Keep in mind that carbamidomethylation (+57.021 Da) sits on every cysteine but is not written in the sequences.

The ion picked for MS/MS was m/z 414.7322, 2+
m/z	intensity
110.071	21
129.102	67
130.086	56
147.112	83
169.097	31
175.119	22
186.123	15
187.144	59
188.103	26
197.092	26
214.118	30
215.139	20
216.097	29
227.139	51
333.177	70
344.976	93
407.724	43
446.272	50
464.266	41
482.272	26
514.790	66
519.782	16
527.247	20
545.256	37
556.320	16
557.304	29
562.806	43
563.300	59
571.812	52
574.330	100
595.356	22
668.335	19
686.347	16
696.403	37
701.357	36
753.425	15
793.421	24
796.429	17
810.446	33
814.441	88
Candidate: SALAGPGQK - 80%; else something else - 20%
Neutral mass: 827.450 Da
Interpreted peaks: y1 = 147.112, y6 = 557.304, y1-H2O = 129.102, y1-NH3 = 130.086
Further peaks fit a co-eluting peptide: VNTLIRPDGEK (3+, m/z 414.57): b2 = 214.118, y3 = 333.177, y5 = 545.256, y6 = 701.357, y7 = 814.441

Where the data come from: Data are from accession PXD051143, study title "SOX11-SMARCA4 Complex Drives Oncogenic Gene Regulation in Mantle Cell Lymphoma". The sample material stems from Homo sapiens. Digestion of the proteins employed trypsin. MS/MS on Orbitrap Fusion Lumos, fragmentation by HCD.